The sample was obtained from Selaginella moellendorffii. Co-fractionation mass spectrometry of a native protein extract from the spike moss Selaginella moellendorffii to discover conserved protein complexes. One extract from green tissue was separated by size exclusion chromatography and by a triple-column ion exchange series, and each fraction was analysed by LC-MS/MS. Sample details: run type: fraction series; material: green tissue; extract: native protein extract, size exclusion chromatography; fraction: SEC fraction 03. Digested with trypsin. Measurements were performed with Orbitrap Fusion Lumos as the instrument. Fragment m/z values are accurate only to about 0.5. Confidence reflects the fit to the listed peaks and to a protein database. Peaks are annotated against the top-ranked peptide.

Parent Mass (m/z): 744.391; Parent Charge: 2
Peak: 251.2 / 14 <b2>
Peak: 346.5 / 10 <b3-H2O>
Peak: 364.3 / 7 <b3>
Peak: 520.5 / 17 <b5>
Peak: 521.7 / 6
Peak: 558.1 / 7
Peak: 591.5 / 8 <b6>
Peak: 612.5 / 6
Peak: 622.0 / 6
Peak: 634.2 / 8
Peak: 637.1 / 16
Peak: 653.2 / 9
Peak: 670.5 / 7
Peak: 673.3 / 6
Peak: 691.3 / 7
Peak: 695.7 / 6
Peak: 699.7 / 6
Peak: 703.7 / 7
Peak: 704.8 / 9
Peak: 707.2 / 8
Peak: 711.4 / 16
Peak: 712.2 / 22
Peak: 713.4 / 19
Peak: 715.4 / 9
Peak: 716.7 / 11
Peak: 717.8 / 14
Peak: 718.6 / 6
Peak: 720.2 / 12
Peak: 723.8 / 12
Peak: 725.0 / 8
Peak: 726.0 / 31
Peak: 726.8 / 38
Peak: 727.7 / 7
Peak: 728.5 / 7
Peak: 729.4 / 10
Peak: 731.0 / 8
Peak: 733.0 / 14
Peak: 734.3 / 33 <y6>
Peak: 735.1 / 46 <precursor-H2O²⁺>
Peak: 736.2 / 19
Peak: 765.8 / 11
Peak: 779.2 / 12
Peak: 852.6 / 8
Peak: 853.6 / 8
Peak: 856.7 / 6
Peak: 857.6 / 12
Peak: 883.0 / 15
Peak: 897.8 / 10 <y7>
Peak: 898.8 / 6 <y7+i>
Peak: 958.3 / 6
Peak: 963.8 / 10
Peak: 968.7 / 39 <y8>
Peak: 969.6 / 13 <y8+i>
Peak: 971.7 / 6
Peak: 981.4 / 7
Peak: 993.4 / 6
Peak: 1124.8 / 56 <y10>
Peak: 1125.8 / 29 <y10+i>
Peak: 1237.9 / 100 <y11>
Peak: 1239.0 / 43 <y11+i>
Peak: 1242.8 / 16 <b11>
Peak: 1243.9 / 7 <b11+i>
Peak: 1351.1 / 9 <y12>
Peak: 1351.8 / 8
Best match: HLIGVAYTEEEVK - 99%
Mods: none
Elemental formula: C67H106N16O22
Intensity explained: 48%
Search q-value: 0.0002
Precursor neutral mass: 1486.767 Da
Order not fixed by the main ion series: G4-V5, T8-E11, V12-K13